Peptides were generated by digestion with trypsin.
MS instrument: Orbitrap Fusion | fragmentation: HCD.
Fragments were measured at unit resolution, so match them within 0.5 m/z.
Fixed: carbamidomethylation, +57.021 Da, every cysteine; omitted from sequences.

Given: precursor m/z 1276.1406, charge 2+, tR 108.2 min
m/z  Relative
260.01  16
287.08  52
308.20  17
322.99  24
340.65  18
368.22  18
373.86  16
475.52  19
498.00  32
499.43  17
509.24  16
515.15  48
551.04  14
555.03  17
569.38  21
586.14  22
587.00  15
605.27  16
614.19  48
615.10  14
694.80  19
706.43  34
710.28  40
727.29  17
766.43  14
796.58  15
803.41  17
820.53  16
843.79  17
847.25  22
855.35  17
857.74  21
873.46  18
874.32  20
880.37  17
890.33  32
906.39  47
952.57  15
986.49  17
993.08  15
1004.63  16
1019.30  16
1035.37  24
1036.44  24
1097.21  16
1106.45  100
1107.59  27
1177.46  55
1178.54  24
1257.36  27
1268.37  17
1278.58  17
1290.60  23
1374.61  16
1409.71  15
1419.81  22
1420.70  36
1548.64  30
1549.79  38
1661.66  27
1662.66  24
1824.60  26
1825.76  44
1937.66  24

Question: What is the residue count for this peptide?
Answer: A total of 23 residues.

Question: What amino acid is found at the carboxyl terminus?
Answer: Residue: lysine (K).

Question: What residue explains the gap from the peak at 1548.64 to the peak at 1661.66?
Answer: Observed 113.02, residue mass 113.08, matched to leucine or isoleucine (L/I).

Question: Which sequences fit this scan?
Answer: DNGVEVLYLEELAAESLTTDELK
Confidence in the match: 0.99

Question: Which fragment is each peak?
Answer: {"y2": 260.01, "b3": 287.08, "b5-NH3": 498.00, "b5": 515.15, "a6": 586.14, "y5": 605.27, "b6": 614.19, "b6 isotope": 615.10, "y6": 706.43, "b7-NH3 or y13++": 710.28, "b7": 727.29, "b8": 890.33, "y8": 906.39, "b9-NH3": 986.49, "y9": 1035.37, "y10": 1106.45, "y10 isotope": 1107.59, "y11": 1177.46, "y11 isotope": 1178.54, "y12": 1290.60, "b12": 1374.61, "y14": 1548.64, "y15": 1661.66, "y15 isotope": 1662.66}

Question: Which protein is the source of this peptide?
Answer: Arginine deiminase (arcA, D6GTZ4), residues 63 to 85.

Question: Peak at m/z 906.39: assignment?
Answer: The m/z 906.39 peak is y8, meaning the last 8 residues (SLTTDELK), charge 1+.

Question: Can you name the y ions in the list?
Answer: y2, y5, y6, y8, y9, y10, y11, y12, y14 and y15.

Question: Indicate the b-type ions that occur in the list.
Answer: b3, b5, b6, b7, b8 and b12.